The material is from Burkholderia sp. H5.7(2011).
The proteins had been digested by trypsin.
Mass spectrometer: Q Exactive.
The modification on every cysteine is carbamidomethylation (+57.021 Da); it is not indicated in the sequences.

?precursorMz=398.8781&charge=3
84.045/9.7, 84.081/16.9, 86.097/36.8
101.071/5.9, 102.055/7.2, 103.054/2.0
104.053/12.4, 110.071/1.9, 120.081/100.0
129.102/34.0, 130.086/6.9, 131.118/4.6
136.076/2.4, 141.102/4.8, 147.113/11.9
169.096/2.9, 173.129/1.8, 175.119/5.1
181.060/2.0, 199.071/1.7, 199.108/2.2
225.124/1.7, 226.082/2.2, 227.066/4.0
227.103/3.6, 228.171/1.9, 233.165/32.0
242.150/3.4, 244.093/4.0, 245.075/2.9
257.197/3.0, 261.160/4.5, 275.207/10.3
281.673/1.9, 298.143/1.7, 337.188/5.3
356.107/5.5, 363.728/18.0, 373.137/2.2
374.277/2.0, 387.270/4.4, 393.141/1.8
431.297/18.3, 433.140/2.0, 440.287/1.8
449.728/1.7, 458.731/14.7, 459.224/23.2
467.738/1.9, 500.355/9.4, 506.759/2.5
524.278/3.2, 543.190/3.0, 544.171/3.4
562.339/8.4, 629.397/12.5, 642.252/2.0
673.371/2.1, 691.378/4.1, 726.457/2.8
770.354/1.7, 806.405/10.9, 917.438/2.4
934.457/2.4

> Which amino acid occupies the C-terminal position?
Lysine, symbol K.

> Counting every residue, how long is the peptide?
10 amino acid residues.

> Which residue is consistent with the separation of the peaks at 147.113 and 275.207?
Observed difference: 128.094. Matching residue: lysine (K). Residue mass: 128.095.

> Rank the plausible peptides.
FLQDEMGVKK, very high

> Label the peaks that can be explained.
  147.113 y1
  275.207 y2
  374.277 y3
  431.297 y4
  562.339 y5
  281.673 y5^2+
  691.378 y6
  806.405 y7
  934.457 y8
  467.738 y8^2+
  524.278 y9^2+
  261.160 b2
  129.102 y1-18
  130.086 y1-17
  257.197 y2-18
  673.371 y6-18
  337.188 y6-18^2+
  917.438 y8-17
  458.731 y8-18^2+
  459.224 y8-17^2+
  233.165 a2
  227.066 int(DE-18)
  228.171 int(VK)
  242.150 int(LQ)
  244.093 int(QD)
  245.075 int(DE)
  373.137 int(QDE)
  433.140 int(DEMG)
  84.045 immonium E-18
  84.081 immonium K-17
  86.097 immonium L/I
  101.071 immonium Q
  102.055 immonium E
  104.053 immonium M
  120.081 immonium F